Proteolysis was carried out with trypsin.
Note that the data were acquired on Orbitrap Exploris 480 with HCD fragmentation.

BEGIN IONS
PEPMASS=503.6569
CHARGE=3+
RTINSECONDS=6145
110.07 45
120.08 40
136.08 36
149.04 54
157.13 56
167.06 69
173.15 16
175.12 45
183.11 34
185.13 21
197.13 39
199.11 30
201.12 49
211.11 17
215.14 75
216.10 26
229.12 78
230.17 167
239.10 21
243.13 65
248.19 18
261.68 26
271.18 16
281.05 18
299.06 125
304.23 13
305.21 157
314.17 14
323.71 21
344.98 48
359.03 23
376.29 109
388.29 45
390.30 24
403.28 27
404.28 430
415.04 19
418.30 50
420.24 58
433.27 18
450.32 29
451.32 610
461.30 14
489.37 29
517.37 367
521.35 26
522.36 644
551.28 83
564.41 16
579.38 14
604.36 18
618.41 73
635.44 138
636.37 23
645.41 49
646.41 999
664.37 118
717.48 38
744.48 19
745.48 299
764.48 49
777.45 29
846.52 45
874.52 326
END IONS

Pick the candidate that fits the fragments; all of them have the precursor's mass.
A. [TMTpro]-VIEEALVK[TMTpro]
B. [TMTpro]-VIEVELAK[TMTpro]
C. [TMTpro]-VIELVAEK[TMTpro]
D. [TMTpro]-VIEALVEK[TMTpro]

Candidate B.

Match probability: 0.99
Ions assigned: 451.32 y1+, 522.36 y2+, 261.68 y2++, 635.44 y3+, 764.48 y4+, 404.28 b1+, 517.37 b2+, 646.41 b3+, 745.48 b4+, 874.52 b5+, 846.52 y5-NH3+, 376.29 a1+, 489.37 a2+, 618.41 a3+, 717.48 a4+, 157.13 int(LA-CO), 185.13 int(LA), 201.12 int(EV-CO), 211.11 int(EV-H2O), 215.14 int(IE-CO), 229.12 int(EV), 243.13 int(IE), 314.17 int(ELA), 305.21 cleaved tag